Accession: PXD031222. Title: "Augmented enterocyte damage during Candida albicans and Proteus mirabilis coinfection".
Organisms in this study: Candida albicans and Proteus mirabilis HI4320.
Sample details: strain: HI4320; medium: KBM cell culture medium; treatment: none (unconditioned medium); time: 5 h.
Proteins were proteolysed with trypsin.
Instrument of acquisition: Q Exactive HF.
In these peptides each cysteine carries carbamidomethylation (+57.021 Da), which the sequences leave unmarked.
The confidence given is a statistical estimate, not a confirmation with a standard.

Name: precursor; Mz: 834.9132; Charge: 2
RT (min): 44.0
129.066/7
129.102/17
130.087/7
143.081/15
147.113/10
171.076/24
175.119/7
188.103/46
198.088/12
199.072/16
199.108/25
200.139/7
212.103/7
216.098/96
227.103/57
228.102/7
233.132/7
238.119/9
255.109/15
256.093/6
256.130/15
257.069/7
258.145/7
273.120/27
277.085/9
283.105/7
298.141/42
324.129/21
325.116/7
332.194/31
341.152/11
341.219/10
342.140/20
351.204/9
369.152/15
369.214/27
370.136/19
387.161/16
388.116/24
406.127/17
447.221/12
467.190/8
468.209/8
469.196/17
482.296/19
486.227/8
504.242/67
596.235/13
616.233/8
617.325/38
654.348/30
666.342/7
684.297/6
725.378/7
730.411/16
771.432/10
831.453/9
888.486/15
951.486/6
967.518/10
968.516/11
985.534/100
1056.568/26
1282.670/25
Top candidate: NTGNPEAPGTLIGDGQK
ID confidence: very high
PTMs: none | Monoisotopic mass: 1667.8115 Da | Error: +0.2 ppm | Bond coverage: 13 of 16 | From protein: Bifunctional aspartokinase/homoserine dehydrogenase (thrA, B1VJ39) | Taxon: Proteus mirabilis | Precursor neutral mass: 1667.812 Da
Ion assignments: 129.102 is y1-H2O, 130.087 is y1-NH3, 147.113 is y1, 188.103 is a2, 198.088 is b2-H2O, 199.072 is b2-NH3, 199.108 is internal PE-CO, 212.103 is internal NP, 216.098 is b2, 227.103 is internal PE, 238.119 is internal PGT-H2O, 255.109 is b3-H2O, 256.093 is b3-NH3, 256.130 is internal PGT, 258.145 is y2-NH3, 273.120 is b3, 298.141 is internal PEA, 332.194 is y3, 369.152 is b4-H2O, 369.214 is internal PGTL, 370.136 is b4-NH3, 387.161 is b4, 447.221 is y4, 467.190 is b5-NH3, 482.296 is internal PGTLI, 486.227 is y5-H2O, 504.242 is y5, 596.235 is b6-NH3, 617.325 is y6, 684.297 is b7, 730.411 is y7, 831.453 is y8, 888.486 is y9, 967.518 is y10-H2O, 968.516 is y10-NH3, 985.534 is y10, 1056.568 is y11, 1282.670 is y13